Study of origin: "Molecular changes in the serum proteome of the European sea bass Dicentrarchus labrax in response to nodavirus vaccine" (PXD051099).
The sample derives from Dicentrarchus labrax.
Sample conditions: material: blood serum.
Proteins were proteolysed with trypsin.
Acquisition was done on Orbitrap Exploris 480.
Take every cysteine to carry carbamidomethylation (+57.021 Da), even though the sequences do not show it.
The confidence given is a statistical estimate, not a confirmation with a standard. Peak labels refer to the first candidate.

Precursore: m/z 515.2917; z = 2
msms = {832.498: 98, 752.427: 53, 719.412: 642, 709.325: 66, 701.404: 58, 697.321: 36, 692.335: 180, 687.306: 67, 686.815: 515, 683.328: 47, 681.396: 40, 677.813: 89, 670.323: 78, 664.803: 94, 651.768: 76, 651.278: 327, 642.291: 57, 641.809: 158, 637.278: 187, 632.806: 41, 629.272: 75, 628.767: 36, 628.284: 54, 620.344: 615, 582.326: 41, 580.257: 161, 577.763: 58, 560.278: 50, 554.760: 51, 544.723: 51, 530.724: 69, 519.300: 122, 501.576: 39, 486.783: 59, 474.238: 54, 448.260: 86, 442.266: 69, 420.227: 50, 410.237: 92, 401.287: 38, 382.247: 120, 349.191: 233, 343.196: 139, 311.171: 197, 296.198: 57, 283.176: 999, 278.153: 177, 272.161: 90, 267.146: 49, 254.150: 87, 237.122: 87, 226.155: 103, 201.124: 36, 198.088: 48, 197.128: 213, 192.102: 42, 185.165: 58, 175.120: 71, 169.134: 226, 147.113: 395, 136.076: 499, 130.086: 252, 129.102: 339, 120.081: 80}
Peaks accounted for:
- 147.113: y1
- 278.153: y2
- 349.191: y3
- 448.260: y4
- 519.300: y5
- 620.344: y6
- 719.412: y7
- 832.498: y8
- 486.783: y10(2+)
- 198.088: b3
- 311.171: b4
- 410.237: b5
- 582.326: b7
- 681.396: b8
- 752.427: b9
- 129.102: y1-H2O
- 130.086: y1-NH3
- 701.404: y7-H2O
- 283.176: a4
- 382.247: a5
- 254.150: internal GT(-h2o)L
- 272.161: internal VTA
- 296.198: internal T(-h2o)LV
- 343.196: internal TAVA
Rank 1: GGT(-h2o)LVTAVAMK
P(correct): 0.85
Calculated monoisotopic mass: 1028.5689 Da
Intensity explained: 54%
Bond coverage: 9 of 10
Protein's organism: Dicentrarchus labrax
Neutral mass: 1028.569 Da